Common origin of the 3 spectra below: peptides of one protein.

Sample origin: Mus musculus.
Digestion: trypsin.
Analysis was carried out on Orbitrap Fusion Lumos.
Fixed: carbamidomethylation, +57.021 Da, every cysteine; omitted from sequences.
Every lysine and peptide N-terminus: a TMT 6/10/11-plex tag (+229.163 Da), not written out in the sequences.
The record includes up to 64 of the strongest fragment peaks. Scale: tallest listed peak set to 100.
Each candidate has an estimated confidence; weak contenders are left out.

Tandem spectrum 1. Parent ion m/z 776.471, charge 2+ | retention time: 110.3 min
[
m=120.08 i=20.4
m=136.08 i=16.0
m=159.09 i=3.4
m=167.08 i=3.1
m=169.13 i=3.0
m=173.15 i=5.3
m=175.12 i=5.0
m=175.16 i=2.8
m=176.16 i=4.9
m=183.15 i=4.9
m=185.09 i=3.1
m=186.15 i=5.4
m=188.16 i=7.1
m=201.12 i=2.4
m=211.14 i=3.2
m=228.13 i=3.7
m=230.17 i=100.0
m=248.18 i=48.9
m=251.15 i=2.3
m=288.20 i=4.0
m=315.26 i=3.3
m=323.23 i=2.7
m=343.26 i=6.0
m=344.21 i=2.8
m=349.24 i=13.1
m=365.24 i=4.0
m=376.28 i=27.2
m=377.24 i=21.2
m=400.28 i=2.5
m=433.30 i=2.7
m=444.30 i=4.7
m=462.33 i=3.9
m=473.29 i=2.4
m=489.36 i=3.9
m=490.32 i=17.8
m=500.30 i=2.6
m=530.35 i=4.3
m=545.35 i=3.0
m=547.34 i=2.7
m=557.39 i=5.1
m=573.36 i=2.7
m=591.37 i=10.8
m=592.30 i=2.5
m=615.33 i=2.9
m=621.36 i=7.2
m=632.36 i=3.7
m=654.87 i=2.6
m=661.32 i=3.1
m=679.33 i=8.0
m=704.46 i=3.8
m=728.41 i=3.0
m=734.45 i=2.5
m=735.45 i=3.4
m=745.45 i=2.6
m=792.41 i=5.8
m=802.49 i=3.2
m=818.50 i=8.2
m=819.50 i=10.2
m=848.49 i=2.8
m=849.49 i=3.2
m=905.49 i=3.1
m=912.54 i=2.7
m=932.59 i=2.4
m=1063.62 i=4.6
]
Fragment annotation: 120.08 immonium F; 230.17 whole tag; 349.24 a1+; 376.28 y1+; 377.24 b1+; 462.33 a2+; 473.29 y2-NH3+; 490.32 b2+; 573.36 b3-H2O+; 591.37 b3+; 621.36 y3+; 704.46 b4+; 734.45 y4+; 818.50 b5+; 848.49 y5+
Possible sequences:
1) FLTLNIMNK 0.99

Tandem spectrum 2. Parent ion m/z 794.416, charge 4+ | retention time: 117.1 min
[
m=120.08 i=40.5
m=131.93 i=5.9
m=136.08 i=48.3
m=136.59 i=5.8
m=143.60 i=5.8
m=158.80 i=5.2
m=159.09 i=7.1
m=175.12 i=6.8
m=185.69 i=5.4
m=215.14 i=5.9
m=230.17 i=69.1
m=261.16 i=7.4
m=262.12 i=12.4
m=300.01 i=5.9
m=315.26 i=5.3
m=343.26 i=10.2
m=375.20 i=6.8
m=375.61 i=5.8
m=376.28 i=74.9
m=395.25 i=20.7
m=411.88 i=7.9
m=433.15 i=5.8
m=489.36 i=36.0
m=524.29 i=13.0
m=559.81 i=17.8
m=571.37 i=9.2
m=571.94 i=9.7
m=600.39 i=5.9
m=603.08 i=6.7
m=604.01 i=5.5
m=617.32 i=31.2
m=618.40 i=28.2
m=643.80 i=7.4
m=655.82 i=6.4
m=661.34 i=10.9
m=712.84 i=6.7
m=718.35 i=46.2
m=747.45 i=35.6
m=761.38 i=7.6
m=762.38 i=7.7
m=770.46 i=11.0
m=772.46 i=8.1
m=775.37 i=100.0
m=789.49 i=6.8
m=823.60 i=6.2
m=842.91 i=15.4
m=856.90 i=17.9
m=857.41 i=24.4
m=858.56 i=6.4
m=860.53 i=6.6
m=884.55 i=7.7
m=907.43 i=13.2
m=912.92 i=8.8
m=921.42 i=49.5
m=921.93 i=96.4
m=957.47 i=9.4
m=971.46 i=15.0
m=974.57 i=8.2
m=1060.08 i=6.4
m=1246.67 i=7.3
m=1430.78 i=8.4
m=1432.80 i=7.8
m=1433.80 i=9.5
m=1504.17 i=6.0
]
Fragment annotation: 120.08 immonium F; 136.08 immonium Y; 230.17 whole tag; 261.16 int LF; 262.12 int FN; 375.20 int LFN; 376.28 y1+; 395.25 b3++; 489.36 y2+; 524.29 b5++; 559.81 b6++; 600.39 y3-H2O+; 617.32 b7++; 618.40 y3+; 718.35 b9++; 747.45 y4+; 772.46 b3-NH3+; 775.37 b10++; 789.49 b3+; 856.90 b11++; 857.41 b11++ isotope; 860.53 y5+; 912.92 b12-NH3++; 921.42 b12++; 921.93 b12++ isotope; 974.57 y6+
Possible sequences:
1) SKDEEADSDNYEVLFNLEELK 0.99

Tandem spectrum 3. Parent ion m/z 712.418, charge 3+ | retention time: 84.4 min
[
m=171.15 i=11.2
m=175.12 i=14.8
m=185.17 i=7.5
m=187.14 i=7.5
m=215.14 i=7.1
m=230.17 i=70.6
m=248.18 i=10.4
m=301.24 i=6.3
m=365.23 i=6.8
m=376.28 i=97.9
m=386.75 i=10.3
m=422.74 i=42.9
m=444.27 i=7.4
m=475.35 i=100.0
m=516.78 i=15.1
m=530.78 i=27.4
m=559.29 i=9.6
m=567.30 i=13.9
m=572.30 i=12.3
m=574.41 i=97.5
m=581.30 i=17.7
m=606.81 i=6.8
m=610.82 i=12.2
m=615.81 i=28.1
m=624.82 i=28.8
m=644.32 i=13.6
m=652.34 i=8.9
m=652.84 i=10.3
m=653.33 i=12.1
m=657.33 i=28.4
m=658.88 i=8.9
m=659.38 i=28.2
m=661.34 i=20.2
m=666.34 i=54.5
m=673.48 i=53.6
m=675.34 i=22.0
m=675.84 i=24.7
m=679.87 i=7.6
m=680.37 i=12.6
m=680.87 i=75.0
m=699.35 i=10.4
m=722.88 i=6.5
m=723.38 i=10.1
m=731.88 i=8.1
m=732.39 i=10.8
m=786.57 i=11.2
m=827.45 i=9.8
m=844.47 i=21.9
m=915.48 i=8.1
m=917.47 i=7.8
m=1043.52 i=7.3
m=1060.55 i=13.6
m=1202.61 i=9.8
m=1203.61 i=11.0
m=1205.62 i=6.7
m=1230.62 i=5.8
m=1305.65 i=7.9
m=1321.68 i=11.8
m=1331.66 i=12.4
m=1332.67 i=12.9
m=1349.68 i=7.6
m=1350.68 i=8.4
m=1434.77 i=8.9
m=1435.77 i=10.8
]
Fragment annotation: 187.14 int TL-CO; 215.14 int TL; 230.17 whole tag; 365.23 b4++; 376.28 y1+; 422.74 b5++; 475.35 y2+; 530.78 b7++; 572.30 b8-H2O++; 574.41 y3+; 581.30 b8++; 615.81 b9-H2O++; 624.82 b9++; 666.34 b10-H2O++; 673.48 y4+; 675.34 b10++; 675.84 b10++ isotope; 722.88 b11-H2O++; 723.38 b11-H2O++ isotope; 731.88 b11++; 732.39 b11++ isotope; 786.57 y5+; 827.45 b5-NH3+; 844.47 b5+; 1043.52 b7-NH3+; 1060.55 b7+; 1230.62 b9-H2O+; 1321.68 a10+; 1331.66 b10-H2O+; 1332.67 b10-H2O+ isotope; 1349.68 b10+; 1350.68 b10+ isotope
Possible sequences:
1) IRTEDSETSTLVVVK 0.99

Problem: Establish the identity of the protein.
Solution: Prolyl endopeptidase-like (Prepl, Q8C167).

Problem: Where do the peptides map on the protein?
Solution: SKDEEADSDNYEVLFNLEELK (130-150), IRTEDSETSTLVVVK (172-186), FLTLNIMNK (262-270).

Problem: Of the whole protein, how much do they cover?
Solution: 6% of the protein: 45 of 725 residues.